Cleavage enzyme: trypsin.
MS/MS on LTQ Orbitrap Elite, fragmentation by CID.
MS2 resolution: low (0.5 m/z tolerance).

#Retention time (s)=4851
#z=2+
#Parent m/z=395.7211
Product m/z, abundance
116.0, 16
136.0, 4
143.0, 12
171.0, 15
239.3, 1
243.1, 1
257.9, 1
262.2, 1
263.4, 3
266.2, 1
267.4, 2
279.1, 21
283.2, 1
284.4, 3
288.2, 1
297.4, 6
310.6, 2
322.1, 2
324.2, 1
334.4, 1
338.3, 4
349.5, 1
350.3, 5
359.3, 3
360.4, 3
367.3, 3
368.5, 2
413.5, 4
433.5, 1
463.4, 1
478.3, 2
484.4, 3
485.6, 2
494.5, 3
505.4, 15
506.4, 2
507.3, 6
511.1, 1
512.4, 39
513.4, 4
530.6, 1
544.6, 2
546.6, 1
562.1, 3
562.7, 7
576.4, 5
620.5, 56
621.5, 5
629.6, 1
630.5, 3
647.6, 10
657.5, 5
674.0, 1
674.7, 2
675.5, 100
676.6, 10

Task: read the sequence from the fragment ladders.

Charge 2+ and m/z 395.7211 put the neutral mass of the precursor at 789.428 Da.

y-ion series, C-terminus onward, starting at 19.018 (water plus a proton):
y1 116.0: +97.0 = P
y2 279.1: +163.1 = Y
y4 507.3: +228.2 = a gap (could be D + L/I, or E + V, or M + P, or N + N, in either order)
y5 620.5: +113.2 = L/I
Delta (MH+ - last y): 169.9 = a gap (could be A + V, or G + L/I, in either order)

b series, read from the N-terminus, starting from a proton (1.007):
b2 171.0: +170.0 = a gap (could be A + V, or G + L/I, in either order)
b3 284.4: +113.4 = L/I
b4 413.5: +129.1 = E
b5 512.4: +98.9 = V
b6 675.5: +163.1 = Y
Subtract the last b ion from the whole peptide (MH+, less water): 96.9 = P

The steps fix [170.0 Da]LEVYP, where a mass stands for residues that they leave open. Any L could be I.

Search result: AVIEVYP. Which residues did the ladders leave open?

170.0: AV, 170.106 by calculation
Whole peptide: calculated 789.427 Da, measured 789.428.

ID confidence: 0.99
Fragment assignments: 675.5 is b6; 620.5 is y5; 512.4 is b5; 279.1 is y2; 116.0 is y1; 171.0 is b2; 143.0 is a2; 676.6 is b6+i; 647.6 is a6; 507.3 is y4; 621.5 is y5+i; 657.5 is b6-18; 413.5 is b4; 513.4 is b5+i; 136.0 is Y immonium; 484.4 is a5; 284.4 is b3; 494.5 is b5-18